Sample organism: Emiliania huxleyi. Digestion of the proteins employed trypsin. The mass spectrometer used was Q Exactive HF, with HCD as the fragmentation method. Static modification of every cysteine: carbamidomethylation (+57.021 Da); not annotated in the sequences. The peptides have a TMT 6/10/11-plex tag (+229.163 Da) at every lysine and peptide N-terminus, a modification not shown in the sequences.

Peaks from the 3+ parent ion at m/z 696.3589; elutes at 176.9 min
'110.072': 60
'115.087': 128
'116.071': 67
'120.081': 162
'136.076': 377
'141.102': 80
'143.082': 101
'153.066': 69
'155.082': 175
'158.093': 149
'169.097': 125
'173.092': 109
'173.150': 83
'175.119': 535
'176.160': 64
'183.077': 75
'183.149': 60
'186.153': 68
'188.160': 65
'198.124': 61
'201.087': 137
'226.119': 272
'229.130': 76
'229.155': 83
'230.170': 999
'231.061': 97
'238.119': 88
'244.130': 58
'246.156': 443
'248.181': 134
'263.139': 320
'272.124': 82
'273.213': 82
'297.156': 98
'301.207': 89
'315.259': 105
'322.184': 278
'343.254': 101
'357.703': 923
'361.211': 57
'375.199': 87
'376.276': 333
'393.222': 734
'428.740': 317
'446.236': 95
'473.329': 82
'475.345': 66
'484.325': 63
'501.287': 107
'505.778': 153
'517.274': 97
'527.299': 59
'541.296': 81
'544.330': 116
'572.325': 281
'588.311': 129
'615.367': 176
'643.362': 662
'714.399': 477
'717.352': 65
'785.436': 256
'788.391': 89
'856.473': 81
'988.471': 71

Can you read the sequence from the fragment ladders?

From precursor m/z 696.3589 and charge 3+, the neutral mass comes to 2086.055 Da.

The y-ion series, read from the C-terminus, with a start of 19.018 (water plus a proton):
y1 175.119: +156.101 = R
y2 246.156: +71.037 = A
y3 375.199: +129.043 = E
y4 446.236: +71.037 = A
y5 517.274: +71.038 = A
y6 588.311: +71.037 = A
y7 717.352: +129.041 = E
y8 788.391: +71.039 = A
y10 988.471: +200.080 = possibly A + E
What remains between the final y ion and the whole peptide (MH+)? 1098.59 = an unassigned stretch

b ladder from the N-terminus, baseline proton = 1.007:
b1 301.207: +300.200 = A with the terminal +229.16
b3 501.287: +200.080 = possibly A + E
b4 572.325: +71.038 = A
b5 643.362: +71.037 = A
b6 714.399: +71.037 = A
b7 785.436: +71.037 = A
b8 856.473: +71.037 = A

b 856.473 plus y 988.471 differs from the neutral mass plus two protons by 243.13 = possibly R + S

What the steps support is A(200.080 Da)AAAAA(243.13 Da)(200.080 Da)AEAAAEAR; they leave the rest open.

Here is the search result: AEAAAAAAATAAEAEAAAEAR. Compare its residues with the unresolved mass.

EA weighs 200.080, for the gap of 200.080.
ATA weighs 243.122, for the gap of 243.13.
AE weighs 200.080, for the gap of 200.080.
The peptide's calculated mass is 2086.049 Da.

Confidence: 99%
Matched peaks:
| m/z | ion |
|---|---|
| 175.119 | y1 |
| 246.156 | y2 |
| 375.199 | y3 |
| 446.236 | y4 |
| 517.274 | y5 |
| 588.311 | y6 |
| 717.352 | y7 |
| 788.391 | y8 |
| 988.471 | y10 |
| 301.207 | b1 |
| 501.287 | b3 |
| 572.325 | b4 |
| 643.362 | b5 |
| 714.399 | b6 |
| 785.436 | b7 |
| 856.473 | b8 |
| 158.093 | y1-NH3 |
| 229.130 | y2-NH3 |
| 273.213 | a1 |
| 544.330 | a4 |
| 615.367 | a5 |
| 226.119 | internal AAT-H2O |
| 244.130 | internal AAT |
| 272.124 | internal EAA |
| 230.170 | cleaved tag |